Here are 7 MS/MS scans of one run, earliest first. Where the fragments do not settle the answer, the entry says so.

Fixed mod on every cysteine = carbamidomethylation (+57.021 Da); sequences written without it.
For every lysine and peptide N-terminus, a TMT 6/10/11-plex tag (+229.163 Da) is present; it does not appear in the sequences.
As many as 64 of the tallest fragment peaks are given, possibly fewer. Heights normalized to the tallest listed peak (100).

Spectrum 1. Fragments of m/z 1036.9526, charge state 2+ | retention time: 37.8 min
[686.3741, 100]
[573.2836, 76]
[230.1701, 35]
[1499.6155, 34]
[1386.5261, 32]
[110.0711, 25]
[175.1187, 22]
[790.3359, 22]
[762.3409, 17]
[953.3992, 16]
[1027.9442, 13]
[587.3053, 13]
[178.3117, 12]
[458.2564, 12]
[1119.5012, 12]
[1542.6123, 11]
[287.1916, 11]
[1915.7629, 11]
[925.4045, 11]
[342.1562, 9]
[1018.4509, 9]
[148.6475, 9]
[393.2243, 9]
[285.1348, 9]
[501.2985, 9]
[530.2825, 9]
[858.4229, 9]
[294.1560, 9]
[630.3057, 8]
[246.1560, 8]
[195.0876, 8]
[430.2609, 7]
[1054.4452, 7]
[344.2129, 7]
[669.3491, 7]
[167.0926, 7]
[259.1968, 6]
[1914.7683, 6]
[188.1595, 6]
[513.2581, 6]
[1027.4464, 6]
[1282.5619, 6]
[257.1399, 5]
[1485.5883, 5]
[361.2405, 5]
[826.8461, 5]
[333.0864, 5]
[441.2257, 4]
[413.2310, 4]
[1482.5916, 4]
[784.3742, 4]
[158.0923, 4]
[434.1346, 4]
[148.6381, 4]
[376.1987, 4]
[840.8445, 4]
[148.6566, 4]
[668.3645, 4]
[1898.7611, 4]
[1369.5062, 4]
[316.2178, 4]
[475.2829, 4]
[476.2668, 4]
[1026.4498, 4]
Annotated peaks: 110.0711 (Imm-H) | 158.0923 (y1-NH3) | 167.0926 (internal-GH-CO) | 175.1187 (y1) | 195.0876 (internal-GH) | 230.1701 (tag ion) | 246.1560 (y2) | 257.1399 (internal-HF-CO) | 259.1968 (a1) | 285.1348 (internal-HF) | 287.1916 (b1) | 294.1560 (internal-VGH) | 316.2178 (a2) | 333.0864 (internal-DGC) | 342.1562 (internal-GHF) | 344.2129 (b2) | 376.1987 (y3-NH3) | 393.2243 (y3) | 430.2609 (a3) | 434.1346 (internal-TCGD) | 441.2257 (b3-NH3) | 458.2564 (b3) | 513.2581 (y4-NH3) | 530.2825 (y4) | 573.2836 (b4) | 587.3053 (y5) | 630.3057 (b5) | 669.3491 (y6-NH3) | 686.3741 (y6) | 762.3409 (a6) | 784.3742 (y7-NH3) | 790.3359 (b6) | 858.4229 (y8) | 925.4045 (a7) | 953.3992 (b7) | 1018.4509 (y9) | 1026.4498 (a8) | 1027.4464 (parent-H2O^2) | 1027.9442 (parent-NH3^2) | 1054.4452 (b8) | 1119.5012 (y10) | 1282.5619 (y11) | 1369.5062 (b11-NH3) | 1386.5261 (b11) | 1482.5916 (y13-NH3) | 1485.5883 (b12) | 1499.6155 (y13) | 1542.6123 (b13)
Peptide matches: {"GGNDGCYTCGDVGHFAR picked at isotope +1": "firm"}
Elemental formula: C82[13C]4H127N26[15N]O29S2
Calculated monoisotopic mass: 2070.8839 Da
Bond coverage: 15 of 16

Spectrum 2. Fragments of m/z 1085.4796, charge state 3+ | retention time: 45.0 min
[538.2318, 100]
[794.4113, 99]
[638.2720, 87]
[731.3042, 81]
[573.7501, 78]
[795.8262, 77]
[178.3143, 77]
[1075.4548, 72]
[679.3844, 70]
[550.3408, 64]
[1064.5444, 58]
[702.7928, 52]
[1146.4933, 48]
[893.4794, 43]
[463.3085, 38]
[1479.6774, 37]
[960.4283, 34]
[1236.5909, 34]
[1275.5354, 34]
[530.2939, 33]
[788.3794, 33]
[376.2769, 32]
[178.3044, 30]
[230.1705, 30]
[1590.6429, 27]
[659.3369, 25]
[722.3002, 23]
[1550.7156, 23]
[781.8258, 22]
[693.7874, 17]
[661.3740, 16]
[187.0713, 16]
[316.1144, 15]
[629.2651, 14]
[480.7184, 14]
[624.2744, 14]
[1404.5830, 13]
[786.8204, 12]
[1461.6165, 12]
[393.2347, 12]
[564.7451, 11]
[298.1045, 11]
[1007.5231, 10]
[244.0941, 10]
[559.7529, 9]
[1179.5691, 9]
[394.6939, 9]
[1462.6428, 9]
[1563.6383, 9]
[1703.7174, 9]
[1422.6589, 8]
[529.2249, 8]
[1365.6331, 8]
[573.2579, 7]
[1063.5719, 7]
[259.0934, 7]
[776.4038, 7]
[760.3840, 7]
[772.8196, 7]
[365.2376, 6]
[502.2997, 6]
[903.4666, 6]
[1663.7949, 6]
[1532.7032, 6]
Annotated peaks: 187.0713 (internal-EG) | 230.1705 (tag ion) | 244.0941 (internal-GGE) | 259.0934 (internal-EE) | 298.1045 (internal-EEG-H2O) | 316.1144 (internal-EEG) | 365.2376 (a1) | 376.2769 (y1) | 393.2347 (b1) | 394.6939 (b4^2) | 463.3085 (y2) | 480.7184 (b6^2) | 502.2997 (a2) | 529.2249 (b7-H2O^2) | 530.2939 (b2) | 538.2318 (b7^2) | 550.3408 (y3) | 564.7451 (b8-H2O^2) | 573.7501 (b8^2) | 629.2651 (b9-H2O^2) | 638.2720 (b9^2) | 659.3369 (b3) | 661.3740 (y4-H2O) | 679.3844 (y4) | 693.7874 (b10-H2O^2) | 702.7928 (b10^2) | 722.3002 (b11-H2O^2) | 731.3042 (b11^2) | 760.3840 (a4) | 776.4038 (y5-H2O) | 786.8204 (b12-H2O^2) | 788.3794 (b4) | 794.4113 (y5) | 795.8262 (b12^2) | 893.4794 (y6) | 960.4283 (b6) | 1007.5231 (y7) | 1064.5444 (y8) | 1075.4548 (b7) | 1146.4933 (b8) | 1179.5691 (y9) | 1236.5909 (y10) | 1275.5354 (b9) | 1365.6331 (y11) | 1404.5830 (b10) | 1422.6589 (y12) | 1462.6428 (y13-NH3) | 1479.6774 (y13) | 1532.7032 (y14-H2O) | 1550.7156 (y14) | 1590.6429 (b12) | 1663.7949 (y15) | 1703.7174 (b13)
Peptide matches: {"YHEEGDDAEEGEIAGGEGDGNVDESSK picked at isotope +1": "firm"}
Elemental formula: C127[13C]8H203N33[15N]2O58
Calculated monoisotopic mass: 3252.4220 Da
Bond coverage: 25 of 26

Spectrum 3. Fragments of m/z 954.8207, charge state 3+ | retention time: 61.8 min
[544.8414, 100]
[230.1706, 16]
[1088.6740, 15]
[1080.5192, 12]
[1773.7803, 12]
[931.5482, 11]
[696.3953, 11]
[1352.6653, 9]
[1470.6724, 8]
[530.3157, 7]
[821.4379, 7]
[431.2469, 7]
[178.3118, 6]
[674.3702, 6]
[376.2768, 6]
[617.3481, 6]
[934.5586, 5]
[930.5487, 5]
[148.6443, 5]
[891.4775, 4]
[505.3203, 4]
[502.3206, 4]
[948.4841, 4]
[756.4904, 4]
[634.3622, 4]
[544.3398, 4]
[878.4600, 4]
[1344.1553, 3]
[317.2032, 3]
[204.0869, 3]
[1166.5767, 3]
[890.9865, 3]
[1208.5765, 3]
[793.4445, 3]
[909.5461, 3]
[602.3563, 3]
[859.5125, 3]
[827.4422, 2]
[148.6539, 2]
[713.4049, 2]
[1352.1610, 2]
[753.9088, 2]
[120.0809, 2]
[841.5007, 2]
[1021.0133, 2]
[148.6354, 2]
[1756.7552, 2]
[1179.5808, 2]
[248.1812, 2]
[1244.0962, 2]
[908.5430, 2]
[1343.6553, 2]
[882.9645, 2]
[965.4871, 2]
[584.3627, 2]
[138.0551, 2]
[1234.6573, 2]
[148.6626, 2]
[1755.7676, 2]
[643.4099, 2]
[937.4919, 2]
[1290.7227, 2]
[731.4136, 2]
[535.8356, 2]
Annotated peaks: 120.0809 (Imm-F) | 230.1706 (tag ion) | 317.2032 (b1) | 376.2768 (y1) | 431.2469 (b2) | 502.3206 (a3) | 505.3203 (y2) | 530.3157 (b3) | 535.8356 (y5-H2O^2) | 544.8414 (y5^2) | 584.3627 (internal-PKE) | 602.3563 (y6^2) | 617.3481 (b4) | 634.3622 (y3) | 674.3702 (b5) | 696.3953 (y8^2) | 713.4049 (internal-PKEE) | 753.9088 (y9^2) | 793.4445 (a6) | 821.4379 (b6) | 827.4422 (y10^2) | 878.4600 (b7) | 882.9645 (y11-NH3^2) | 891.4775 (y11^2) | 937.4919 (a8) | 948.4841 (parent-H2O^3) | 965.4871 (b8) | 1021.0133 (y14^2) | 1080.5192 (b9) | 1088.6740 (y5) | 1166.5767 (y17^2) | 1208.5765 (b10) | 1470.6724 (b12) | 1755.7676 (b15-H2O) | 1756.7552 (b15-NH3) | 1773.7803 (b15)
Peptide matches: {"SNVSGFGSDQFDTSDPKEEK picked at isotope +1": "firm"}
Elemental formula: C115[13C]12H196N27[15N]3O44
Calculated monoisotopic mass: 2860.4335 Da
Bond coverage: 17 of 19

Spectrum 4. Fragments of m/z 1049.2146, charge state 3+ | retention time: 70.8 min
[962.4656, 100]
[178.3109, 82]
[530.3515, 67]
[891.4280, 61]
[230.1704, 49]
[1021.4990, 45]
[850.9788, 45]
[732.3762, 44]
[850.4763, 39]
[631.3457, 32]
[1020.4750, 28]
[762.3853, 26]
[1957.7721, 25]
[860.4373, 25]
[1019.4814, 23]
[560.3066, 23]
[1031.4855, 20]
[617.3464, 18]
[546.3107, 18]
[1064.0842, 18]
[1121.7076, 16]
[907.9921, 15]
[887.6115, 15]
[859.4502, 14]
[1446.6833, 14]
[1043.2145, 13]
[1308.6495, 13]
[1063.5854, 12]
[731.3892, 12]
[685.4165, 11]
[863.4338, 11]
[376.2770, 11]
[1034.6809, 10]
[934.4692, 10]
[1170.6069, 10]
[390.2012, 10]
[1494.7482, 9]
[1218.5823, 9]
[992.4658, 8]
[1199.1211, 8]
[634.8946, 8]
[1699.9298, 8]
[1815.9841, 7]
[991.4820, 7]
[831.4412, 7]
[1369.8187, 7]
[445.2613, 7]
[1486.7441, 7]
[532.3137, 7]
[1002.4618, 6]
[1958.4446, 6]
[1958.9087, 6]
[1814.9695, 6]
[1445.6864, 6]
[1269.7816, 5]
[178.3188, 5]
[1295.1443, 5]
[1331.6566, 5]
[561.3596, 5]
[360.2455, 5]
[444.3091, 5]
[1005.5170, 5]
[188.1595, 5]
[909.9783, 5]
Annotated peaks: 230.1704 (tag ion) | 360.2455 (a2) | 376.2770 (y1) | 444.3091 (y4^2) | 445.2613 (b3) | 530.3515 (y3) | 546.3107 (b4) | 561.3596 (y6^2) | 617.3464 (b5) | 634.8946 (y7^2) | 685.4165 (y8^2) | 732.3762 (b6) | 850.4763 (y12^2) | 850.9788 (y12^2 13C) | 860.4373 (b7) | 887.6115 (y4) | 907.9921 (y13^2) | 992.4658 (a8) | 1002.4618 (b8-H2O) | 1020.4750 (b8) | 1034.6809 (y5) | 1043.2145 (parent-H2O^3) | 1063.5854 (y16^2) | 1064.0842 (y16^2 13C) | 1121.7076 (y6) | 1199.1211 (y18-NH3^2) | 1218.5823 (b10) | 1308.6495 (b21^2) | 1331.6566 (b11) | 1369.8187 (y8) | 1446.6833 (b12) | 1699.9298 (y12) | 1814.9695 (y13) | 1815.9841 (y13 13C)
Peptide matches: {"GTGTAN[+0.9840]QCPTIDGGSETFSFKPGK": "tentative", "GTGTANQCPTIDGGSETFSFKPGK picked at isotope +1": "speculative"}
Source protein: Oxygen-evolving enhancer protein 1-1, chloroplastic (PSBO1, P23321)

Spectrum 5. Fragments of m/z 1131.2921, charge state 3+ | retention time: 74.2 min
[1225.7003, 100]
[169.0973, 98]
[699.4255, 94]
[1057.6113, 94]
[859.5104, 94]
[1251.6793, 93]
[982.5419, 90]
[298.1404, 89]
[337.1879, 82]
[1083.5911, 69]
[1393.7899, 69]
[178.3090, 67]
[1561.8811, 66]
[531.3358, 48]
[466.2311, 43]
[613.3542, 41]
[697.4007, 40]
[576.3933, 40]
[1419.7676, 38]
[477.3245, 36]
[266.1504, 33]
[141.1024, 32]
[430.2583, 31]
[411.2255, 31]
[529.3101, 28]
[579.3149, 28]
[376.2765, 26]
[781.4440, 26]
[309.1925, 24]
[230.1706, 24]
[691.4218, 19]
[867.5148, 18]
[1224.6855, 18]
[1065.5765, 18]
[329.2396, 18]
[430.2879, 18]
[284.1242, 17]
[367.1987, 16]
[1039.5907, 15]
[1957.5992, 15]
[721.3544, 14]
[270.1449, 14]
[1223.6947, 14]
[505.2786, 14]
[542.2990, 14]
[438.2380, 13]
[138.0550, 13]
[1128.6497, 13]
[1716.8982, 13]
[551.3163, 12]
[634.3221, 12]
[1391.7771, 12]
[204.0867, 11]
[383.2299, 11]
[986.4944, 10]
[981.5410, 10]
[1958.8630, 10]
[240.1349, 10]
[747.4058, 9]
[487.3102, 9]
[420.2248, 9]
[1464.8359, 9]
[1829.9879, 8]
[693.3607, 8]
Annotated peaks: 141.1024 (internal-PA-CO) | 169.0973 (internal-PA) | 230.1706 (tag ion) | 240.1349 (internal-APA) | 266.1504 (internal-PAP) | 270.1449 (internal-TPA) | 284.1242 (internal-PAD) | 298.1404 (internal-PAE) | 329.2396 (b1) | 337.1879 (internal-PAPA) | 367.1987 (internal-TPAP) | 376.2765 (y1) | 411.2255 (internal-PAEI) | 430.2583 (y6^2) | 430.2879 (b2) | 466.2311 (internal-PAPAE) | 477.3245 (y2) | 505.2786 (internal-PAPAPA) | 529.3101 (y8^2) | 531.3358 (b3) | 576.3933 (y3) | 579.3149 (internal-PAPAEI) | 613.3542 (y10^2) | 691.4218 (y4) | 697.4007 (y12^2) | 699.4255 (b5) | 781.4440 (y14^2) | 859.5104 (y6) | 867.5148 (b7) | 982.5419 (b8) | 1057.6113 (y8) | 1065.5765 (b9-H2O) | 1083.5911 (b9) | 1128.6497 (y9) | 1225.7003 (y10) | 1251.6793 (b11) | 1391.7771 (a13) | 1393.7899 (y12) | 1419.7676 (b13) | 1464.8359 (y13) | 1561.8811 (y14) | 1716.8982 (b16) | 1829.9879 (b17)
Peptide matches: {"VTTPAPADTPAPAPAEIPAPAPAPTPADVTK picked at isotope +1": "firm"}
Elemental formula: C148[13C]8H250N34[15N]2O47
Calculated monoisotopic mass: 3389.8488 Da
Bond coverage: 21 of 30

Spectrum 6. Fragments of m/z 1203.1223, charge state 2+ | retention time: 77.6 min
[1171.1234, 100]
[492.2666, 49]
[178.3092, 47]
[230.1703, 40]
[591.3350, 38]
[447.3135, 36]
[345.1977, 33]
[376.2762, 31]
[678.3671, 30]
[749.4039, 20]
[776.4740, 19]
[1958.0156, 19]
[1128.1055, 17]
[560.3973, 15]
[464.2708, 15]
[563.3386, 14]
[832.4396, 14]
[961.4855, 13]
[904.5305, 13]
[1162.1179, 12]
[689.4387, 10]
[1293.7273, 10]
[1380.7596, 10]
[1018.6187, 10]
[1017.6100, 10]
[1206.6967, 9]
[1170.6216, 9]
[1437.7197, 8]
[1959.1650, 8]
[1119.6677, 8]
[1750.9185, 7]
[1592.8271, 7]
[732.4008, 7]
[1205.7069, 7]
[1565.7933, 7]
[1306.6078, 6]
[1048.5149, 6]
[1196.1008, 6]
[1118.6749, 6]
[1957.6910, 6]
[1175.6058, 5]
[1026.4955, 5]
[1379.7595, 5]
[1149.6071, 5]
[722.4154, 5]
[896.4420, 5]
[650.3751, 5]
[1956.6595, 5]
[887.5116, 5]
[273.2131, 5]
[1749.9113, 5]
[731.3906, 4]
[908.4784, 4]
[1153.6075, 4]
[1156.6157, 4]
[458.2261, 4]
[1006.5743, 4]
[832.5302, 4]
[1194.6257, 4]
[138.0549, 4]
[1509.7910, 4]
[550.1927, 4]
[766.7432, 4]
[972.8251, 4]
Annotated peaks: 230.1703 (tag ion) | 345.1977 (b1) | 376.2762 (y1) | 447.3135 (y2) | 458.2261 (internal-IQSE) | 464.2708 (a2) | 492.2666 (b2) | 560.3973 (y3) | 563.3386 (a3) | 591.3350 (b3) | 650.3751 (a4) | 678.3671 (b4) | 689.4387 (y4) | 731.3906 (b5-H2O) | 732.4008 (b5-H2O 13C) | 749.4039 (b5) | 776.4740 (y5) | 832.4396 (b6-CH4SO) | 887.5116 (y6-NH3) | 896.4420 (b6) | 904.5305 (y6) | 961.4855 (b7-CH4SO) | 1017.6100 (y7) | 1018.6187 (y7 13C) | 1048.5149 (b8-CH4SO) | 1170.6216 (parent-CH4SO^2) | 1171.1234 (parent-CH4SO^2 13C) | 1379.7595 (y11) | 1380.7596 (y11 13C) | 1749.9113 (y15-CH4SO) | 1750.9185 (y15-CH4SO 13C)
Peptide matches: {"DFVSAM[+15.9949]ESSSTIQSEIAK picked at isotope +1": "firm"}
Elemental formula: C97[13C]8H172N22[15N]2O37S
Calculated monoisotopic mass: 2403.2245 Da
Bond coverage: 14 of 17
Source protein: Serine hydroxymethyltransferase 1, mitochondrial (SHM1, Q9SZJ5)

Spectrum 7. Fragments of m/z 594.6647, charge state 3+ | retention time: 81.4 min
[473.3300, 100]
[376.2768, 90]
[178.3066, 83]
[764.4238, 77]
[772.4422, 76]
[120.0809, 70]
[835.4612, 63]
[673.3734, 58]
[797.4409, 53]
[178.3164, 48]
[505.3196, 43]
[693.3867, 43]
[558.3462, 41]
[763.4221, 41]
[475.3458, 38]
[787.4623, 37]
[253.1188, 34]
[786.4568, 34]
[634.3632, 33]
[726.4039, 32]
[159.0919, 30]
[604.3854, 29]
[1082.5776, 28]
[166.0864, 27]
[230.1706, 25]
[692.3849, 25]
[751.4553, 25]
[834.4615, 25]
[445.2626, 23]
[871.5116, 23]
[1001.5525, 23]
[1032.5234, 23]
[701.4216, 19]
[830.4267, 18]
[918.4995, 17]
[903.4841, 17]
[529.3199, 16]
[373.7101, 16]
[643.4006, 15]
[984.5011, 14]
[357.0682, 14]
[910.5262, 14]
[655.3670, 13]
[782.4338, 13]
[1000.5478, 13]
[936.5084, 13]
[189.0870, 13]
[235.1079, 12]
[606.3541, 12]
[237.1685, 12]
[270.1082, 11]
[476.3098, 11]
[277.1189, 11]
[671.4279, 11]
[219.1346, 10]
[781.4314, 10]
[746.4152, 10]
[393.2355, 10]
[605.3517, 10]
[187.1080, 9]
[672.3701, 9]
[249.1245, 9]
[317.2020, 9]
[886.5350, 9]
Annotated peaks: 120.0809 (Imm-F) | 230.1706 (tag ion) | 317.2020 (b1) | 376.2768 (y1) | 445.2626 (b2) | 505.3196 (y2) | 558.3462 (b3) | 634.3632 (y3) | 671.4279 (b4) | 763.4221 (y4-H2O) | 764.4238 (y4-H2O 13C) | 781.4314 (y4) | 782.4338 (y4 13C) | 786.4568 (b5) | 787.4623 (b5 13C) | 1000.5478 (b7) | 1001.5525 (b7 13C)
Peptide matches: {"SQIIDVDFEEK picked at isotope +1": "firm"}
Elemental formula: C74[13C]8H131N15[15N]2O26
Calculated monoisotopic mass: 1779.9660 Da
Bond coverage: 9 of 10

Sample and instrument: organism=Arabidopsis thaliana. The sample: strain: Col-4; material: seedlings; genotype: wild type; medium: half-strength Murashige and Skoog, 1% sucrose, agar; fraction: 5. Peptides were produced with trypsin as the protease. MS/MS on Orbitrap Fusion Lumos, fragmentation by HCD.